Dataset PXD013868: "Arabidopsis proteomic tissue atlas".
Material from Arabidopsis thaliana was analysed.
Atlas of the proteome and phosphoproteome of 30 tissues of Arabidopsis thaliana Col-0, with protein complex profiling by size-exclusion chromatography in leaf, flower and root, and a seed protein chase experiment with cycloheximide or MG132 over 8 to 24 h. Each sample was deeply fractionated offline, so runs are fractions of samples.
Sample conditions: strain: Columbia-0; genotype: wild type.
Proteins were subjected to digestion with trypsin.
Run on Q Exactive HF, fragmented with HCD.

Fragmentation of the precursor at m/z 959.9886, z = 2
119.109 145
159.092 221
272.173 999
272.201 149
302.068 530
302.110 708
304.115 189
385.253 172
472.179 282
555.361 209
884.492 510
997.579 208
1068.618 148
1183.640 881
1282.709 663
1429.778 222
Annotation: imm(W) 159.092, y2 272.173, b3 304.115, y3 385.253, b4-18 472.179, y5 555.361, y8 884.492, y9 997.579, y10 1068.618, y11 1183.640, y12 1282.709, y13 1429.778
Proposed sequence: SDTWFVDALNQSGLLPR (firm, 99%)
Molecular formula: C86H131N23O27; Monoisotopic mass: 1917.9585 Da; Error: +2.2 ppm; Explained intensity: 75%; Bonds covered: 10 of 16; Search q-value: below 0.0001; Order not fixed by the main ion series: S1-T3, N10-S12, G13-L14, P16-R17